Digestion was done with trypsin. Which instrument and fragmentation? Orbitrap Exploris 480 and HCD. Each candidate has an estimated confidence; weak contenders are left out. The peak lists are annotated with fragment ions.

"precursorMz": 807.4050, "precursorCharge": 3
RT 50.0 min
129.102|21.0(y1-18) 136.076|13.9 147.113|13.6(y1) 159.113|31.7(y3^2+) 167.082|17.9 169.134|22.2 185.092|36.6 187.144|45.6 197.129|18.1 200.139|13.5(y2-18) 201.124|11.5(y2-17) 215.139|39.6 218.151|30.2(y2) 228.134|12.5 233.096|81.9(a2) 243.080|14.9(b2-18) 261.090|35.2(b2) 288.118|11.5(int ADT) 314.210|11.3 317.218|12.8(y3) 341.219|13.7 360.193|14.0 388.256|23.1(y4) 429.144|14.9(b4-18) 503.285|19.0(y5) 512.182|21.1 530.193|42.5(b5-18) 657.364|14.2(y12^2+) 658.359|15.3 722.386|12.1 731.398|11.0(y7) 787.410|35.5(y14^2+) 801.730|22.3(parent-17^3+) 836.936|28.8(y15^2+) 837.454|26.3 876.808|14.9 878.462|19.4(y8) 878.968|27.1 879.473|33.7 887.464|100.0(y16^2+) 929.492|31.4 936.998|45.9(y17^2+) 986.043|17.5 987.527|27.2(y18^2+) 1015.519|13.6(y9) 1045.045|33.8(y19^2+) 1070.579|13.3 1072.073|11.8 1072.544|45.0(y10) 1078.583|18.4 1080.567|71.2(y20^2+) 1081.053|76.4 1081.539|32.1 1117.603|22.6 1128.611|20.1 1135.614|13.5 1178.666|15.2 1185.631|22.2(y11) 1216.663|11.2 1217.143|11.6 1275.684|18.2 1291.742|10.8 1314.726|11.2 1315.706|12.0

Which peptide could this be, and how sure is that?
EMADTVTVMEKIGHFLDDAVAK
ID confidence: confident
Alternatives: none

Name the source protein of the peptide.
Amidophosphoribosyltransferase (Celly_1248, F0RGP7, Cellulophaga lytica), residues 176 to 197.